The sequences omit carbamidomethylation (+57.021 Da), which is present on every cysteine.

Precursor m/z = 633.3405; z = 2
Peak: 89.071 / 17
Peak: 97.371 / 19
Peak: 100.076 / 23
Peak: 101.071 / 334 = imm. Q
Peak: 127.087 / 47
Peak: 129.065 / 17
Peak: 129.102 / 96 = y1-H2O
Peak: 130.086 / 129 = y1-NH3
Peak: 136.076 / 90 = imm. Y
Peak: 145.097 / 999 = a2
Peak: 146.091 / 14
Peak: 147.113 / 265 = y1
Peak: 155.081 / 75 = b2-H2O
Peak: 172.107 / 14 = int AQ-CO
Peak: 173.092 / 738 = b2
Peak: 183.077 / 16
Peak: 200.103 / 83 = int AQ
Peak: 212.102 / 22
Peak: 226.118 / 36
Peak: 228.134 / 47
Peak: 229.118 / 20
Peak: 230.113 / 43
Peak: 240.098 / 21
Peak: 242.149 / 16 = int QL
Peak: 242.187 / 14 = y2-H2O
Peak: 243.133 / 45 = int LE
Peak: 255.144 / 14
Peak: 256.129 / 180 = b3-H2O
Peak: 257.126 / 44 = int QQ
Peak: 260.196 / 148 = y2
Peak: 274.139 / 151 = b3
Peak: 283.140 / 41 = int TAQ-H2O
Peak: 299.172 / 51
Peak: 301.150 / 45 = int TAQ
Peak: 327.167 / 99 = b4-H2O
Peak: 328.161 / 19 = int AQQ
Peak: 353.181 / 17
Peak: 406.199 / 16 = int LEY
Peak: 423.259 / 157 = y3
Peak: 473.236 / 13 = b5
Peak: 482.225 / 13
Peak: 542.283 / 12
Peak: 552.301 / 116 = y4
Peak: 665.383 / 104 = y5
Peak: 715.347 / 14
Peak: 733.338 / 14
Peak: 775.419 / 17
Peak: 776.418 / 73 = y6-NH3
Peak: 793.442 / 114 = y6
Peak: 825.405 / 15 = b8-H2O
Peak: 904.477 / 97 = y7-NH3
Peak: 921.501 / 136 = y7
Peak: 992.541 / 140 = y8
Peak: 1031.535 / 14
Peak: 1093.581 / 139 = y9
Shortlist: {"TATAQQLEYLK": "high"}
Formula: C56H92N14O19; Cleavages seen: 9 of 10; Source protein: Adenine phosphoribosyltransferase (apt, Q8XD48); Location: 2-12; Protein's organism: Escherichia coli; Order not fixed by the main ion series: T1-A2

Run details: The analysed material came from Escherichia coli. Conditions of this sample: run type: fraction series; material: cells; pool: peptides of all growth temperatures (37°C and 42°C); extract: high pH reversed-phase peptide fraction. Proteolytic enzyme: trypsin. Instrument | Q Exactive.